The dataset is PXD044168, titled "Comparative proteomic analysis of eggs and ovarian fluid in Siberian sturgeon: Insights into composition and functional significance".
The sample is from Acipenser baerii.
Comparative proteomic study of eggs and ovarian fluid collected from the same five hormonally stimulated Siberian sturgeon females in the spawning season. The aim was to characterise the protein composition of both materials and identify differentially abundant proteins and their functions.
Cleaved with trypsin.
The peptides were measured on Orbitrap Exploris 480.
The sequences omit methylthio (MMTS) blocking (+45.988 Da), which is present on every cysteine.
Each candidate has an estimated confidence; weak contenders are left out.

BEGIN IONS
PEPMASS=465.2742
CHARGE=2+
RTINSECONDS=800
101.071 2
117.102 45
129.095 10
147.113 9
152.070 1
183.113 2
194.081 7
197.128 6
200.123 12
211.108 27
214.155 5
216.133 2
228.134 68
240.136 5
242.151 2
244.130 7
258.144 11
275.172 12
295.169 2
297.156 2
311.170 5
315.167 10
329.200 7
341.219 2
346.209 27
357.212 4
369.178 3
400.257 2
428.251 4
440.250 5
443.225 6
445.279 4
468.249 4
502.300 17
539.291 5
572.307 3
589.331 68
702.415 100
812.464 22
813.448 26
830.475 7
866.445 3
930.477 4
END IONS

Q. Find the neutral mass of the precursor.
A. In daltons, 928.534, from (m/z − 1.00728) × 2.

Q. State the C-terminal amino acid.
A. K (lysine).

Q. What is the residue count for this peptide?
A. It contains 9 residues.

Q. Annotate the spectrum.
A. 702.415: y7, 228.134: b2, 589.331: y6, 346.209: y3, 211.108: b2-NH3, 813.448: y8-NH3, 812.464: y8-H2O, 502.300: y5, 275.172: y2, 258.144: y2-NH3, 315.167: internal-SGVA, 147.113: y1, 830.475: y8, 244.130: internal-SGV, 214.155: internal-QI-CO, 445.279: y4, 468.249: b5-NH3, 428.251: b4, 357.212: internal-ISGV, 572.307: y6-NH3, 400.257: a4, 101.071: immonium Q, 295.169: y6^2, 341.219: b3, 242.151: internal-QI

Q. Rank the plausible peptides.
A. VQISGVAQK
Confidence: very strong, 99%